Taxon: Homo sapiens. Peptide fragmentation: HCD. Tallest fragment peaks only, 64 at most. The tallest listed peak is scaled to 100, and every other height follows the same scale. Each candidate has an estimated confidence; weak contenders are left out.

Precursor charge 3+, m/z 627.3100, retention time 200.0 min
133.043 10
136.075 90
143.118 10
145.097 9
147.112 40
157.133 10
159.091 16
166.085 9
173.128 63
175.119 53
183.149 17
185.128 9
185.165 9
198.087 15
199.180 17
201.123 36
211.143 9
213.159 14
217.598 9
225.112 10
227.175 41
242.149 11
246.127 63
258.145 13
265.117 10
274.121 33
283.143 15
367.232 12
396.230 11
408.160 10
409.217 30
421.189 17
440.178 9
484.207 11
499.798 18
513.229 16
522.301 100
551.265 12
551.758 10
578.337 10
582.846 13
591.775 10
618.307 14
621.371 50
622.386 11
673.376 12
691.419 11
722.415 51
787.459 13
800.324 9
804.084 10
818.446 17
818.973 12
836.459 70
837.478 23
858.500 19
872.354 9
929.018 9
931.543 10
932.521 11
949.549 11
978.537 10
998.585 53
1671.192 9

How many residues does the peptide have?
Residue count: 15.

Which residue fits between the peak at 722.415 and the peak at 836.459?
Delta = 114.044; match: asparagine (N) (residue mass 114.043).

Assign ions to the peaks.
y1+ +R (175.119) | y3+ +YA (409.217) | y4+ +L (522.301) | y5+ +V (621.371) | y6+ +T (722.415) | y7+ +N (836.459) | y8+ +L (949.549) | b2+ +C[Carbamidomethyl]L (274.121) | b3+ +F (421.189) | b6+ +YES (800.324) | y7-H2O+ (818.446) | y8-H2O+ (931.543) | y8-NH3+ (932.521) | a1+ (133.043) | a2+ (246.127) | int TV-CO (173.128) | int VL-CO (185.165) | int TV (201.123) | int VL (213.159) | int FYE (440.178) | imm Y (136.075)

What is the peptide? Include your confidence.
C[Carbamidomethyl]LFYESMLNTVLYAR
Assignment confidence: 0.99